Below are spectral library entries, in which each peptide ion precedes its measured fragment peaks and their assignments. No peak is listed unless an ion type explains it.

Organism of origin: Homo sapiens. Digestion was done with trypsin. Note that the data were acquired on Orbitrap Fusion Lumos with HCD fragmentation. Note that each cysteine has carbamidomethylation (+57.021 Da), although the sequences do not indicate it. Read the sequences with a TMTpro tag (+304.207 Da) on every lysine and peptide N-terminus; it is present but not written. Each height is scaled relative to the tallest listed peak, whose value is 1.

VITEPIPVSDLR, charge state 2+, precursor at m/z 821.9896
<peaks>
(169.133;0.02) (int(PV-CO))
(175.119;0.11) (y1)
(197.129;0.02) (int(PV))
(271.177;0.05) (y2-NH3)
(284.160;0.03) (int(PVS))
(288.203;1.00) (y2)
(305.214;0.13) (cleaved tag)
(376.288;0.14) (a1)
(399.187;0.08) (int(PVSD))
(404.283;0.46) (b1)
(473.233;0.03) (y4-NH3)
(490.261;0.03) (y4)
(517.367;0.23) (b2)
(618.415;0.09) (b3)
(669.357;0.06) (y6-NH3)
(686.382;0.13) (y6)
(719.463;0.04) (a4)
(729.445;0.05) (b4-H2O)
(747.457;0.34) (b4)
(812.985;0.04) (precursor-H2O++)
(844.509;0.06) (b5)
(879.493;0.04) (y8-NH3)
(896.519;0.48) (y8)
(929.599;0.07) (a6)
(957.593;0.24) (b6)
(1025.560;0.09) (y9)
(1125.717;0.02) (a8)
(1126.608;0.25) (y10)
(1153.713;0.03) (b8)
(1239.691;0.49) (y11)
(1355.771;0.21) (b10)
</peaks>
Certainty: confident

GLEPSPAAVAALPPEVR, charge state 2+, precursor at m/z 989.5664
<peaks>
(175.118;0.10) (y1)
(240.134;0.06) (int(PAA))
(274.187;0.16) (y2)
(305.214;0.10) (cleaved tag)
(362.235;0.13) (b1)
(447.325;0.09) (a2)
(475.320;0.24) (b2)
(500.283;0.06) (y4)
(523.288;0.04) (int(PSPAAV))
(576.368;0.12) (a3)
(580.309;0.11) (y5-NH3)
(597.335;0.51) (y5)
(604.363;0.65) (b3)
(701.418;0.07) (b4)
(710.417;0.05) (y6)
(788.448;0.14) (b5)
(852.494;0.08) (y8)
(951.563;0.04) (y9)
(956.533;0.05) (b7)
(980.563;0.05) (precursor-H2O++)
(1022.600;0.08) (y10)
(1027.573;0.08) (b8)
(1126.643;0.11) (b9)
(1190.689;0.20) (y12)
(1197.678;0.12) (b10)
(1268.718;0.17) (b11)
(1277.722;0.09) (y13)
(1374.774;1.00) (y14)
(1381.799;0.24) (b12)
(1503.813;0.18) (y15)
(1616.899;0.12) (y16)
</peaks>
Certainty: confident

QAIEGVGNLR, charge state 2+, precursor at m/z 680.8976
<peaks>
(158.092;0.07) (y1-NH3)
(175.119;0.52) (y1)
(271.177;0.13) (y2-NH3)
(288.203;0.11) (y2)
(305.215;0.16) (cleaved tag)
(385.220;0.15) (y3-NH3)
(405.279;0.15) (a1)
(433.273;0.53) (b1)
(442.241;0.06) (y4-NH3)
(459.268;0.09) (y4)
(476.316;0.06) (a2)
(504.311;0.48) (b2)
(558.336;0.05) (y5)
(589.400;0.07) (a3)
(598.331;0.08) (y6-NH3)
(615.357;1.00) (y6)
(617.395;0.38) (b3)
(671.892;0.18) (precursor-H2O++)
(672.386;0.24) (precursor-NH3++)
(727.373;0.04) (y7-NH3)
(744.400;0.30) (y7)
(746.437;0.44) (b4)
(803.458;0.43) (b5)
(857.484;0.30) (y8)
(874.531;0.07) (a6)
(902.526;0.27) (b6)
(928.520;0.76) (y9)
(959.549;0.21) (b7)
(1045.595;0.05) (a8)
(1073.590;0.29) (b8)
</peaks>
Certainty: confident

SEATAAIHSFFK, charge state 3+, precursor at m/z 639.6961
<peaks>
(110.071;0.49) (imm. H)
(120.081;0.01) (imm. F)
(197.103;0.02) (int(HS-CO))
(207.088;0.03) (int(HS-H2O))
(223.155;0.01) (int(IH-CO))
(225.098;0.11) (int(HS))
(251.150;0.04) (int(IH))
(305.214;0.04) (cleaved tag)
(338.185;0.10) (int(IHS))
(354.156;0.02) (int(HSF-H2O))
(372.167;0.02) (int(HSF))
(392.247;0.03) (b1)
(451.320;0.27) (y1)
(476.273;0.15) (y5-H2O++)
(485.278;0.19) (y5++)
(519.235;0.01) (int(HSFF))
(521.289;0.06) (b2)
(534.294;0.01) (b8-H2O++)
(541.819;0.01) (y6++)
(543.299;0.16) (b8++)
(577.810;0.14) (b9-H2O++)
(586.815;0.15) (b9++)
(592.326;0.09) (b3)
(598.389;0.35) (y2)
(633.692;0.12) (precursor-H2O+++)
(651.344;0.06) (b10-H2O++)
(660.349;0.02) (b10++)
(665.379;0.01) (a4)
(675.363;0.10) (b4-H2O)
(693.374;0.16) (b4)
(733.883;0.02) (b11++)
(736.416;0.02) (a5)
(745.457;0.37) (y3)
(746.400;0.04) (b5-H2O)
(764.411;0.33) (b5)
(807.451;0.05) (a6)
(814.479;0.03) (y4-H2O)
(817.436;0.02) (b6-H2O)
(832.489;0.63) (y4)
(835.448;1.00) (b6)
(920.537;0.06) (a7)
(948.531;0.62) (b7)
(951.536;0.05) (y5-H2O)
(969.547;0.26) (y5)
(1082.630;0.04) (y6)
(1085.590;0.02) (b8)
(1153.666;0.03) (y7)
(1224.705;0.01) (y8)
(1325.753;0.01) (y9)
</peaks>
Certainty: confident

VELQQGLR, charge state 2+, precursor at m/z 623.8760
<peaks>
(158.092;0.26) (y1-NH3)
(175.119;0.92) (y1)
(271.177;0.14) (y2-NH3)
(288.203;0.05) (y2)
(305.214;0.21) (cleaved tag)
(328.198;0.16) (y3-NH3)
(345.225;0.15) (y3)
(376.288;0.26) (a1)
(404.283;0.61) (b1)
(456.256;0.19) (y4-NH3)
(473.283;0.16) (y4)
(505.331;0.07) (a2)
(533.326;0.84) (b2)
(584.315;0.10) (y5-NH3)
(601.341;0.17) (y5)
(614.870;0.16) (precursor-H2O++)
(618.415;0.07) (a3)
(628.399;0.07) (b3-H2O)
(646.410;0.62) (b3)
(697.399;0.06) (y6-NH3)
(714.425;1.00) (y6)
(746.475;0.08) (a4)
(774.467;0.69) (b4)
(825.456;0.06) (y7-H2O)
(843.467;0.81) (y7)
(874.531;0.06) (a5)
(902.526;0.36) (b5)
(941.536;0.06) (b6-H2O)
(959.547;0.54) (b6)
</peaks>
Certainty: confident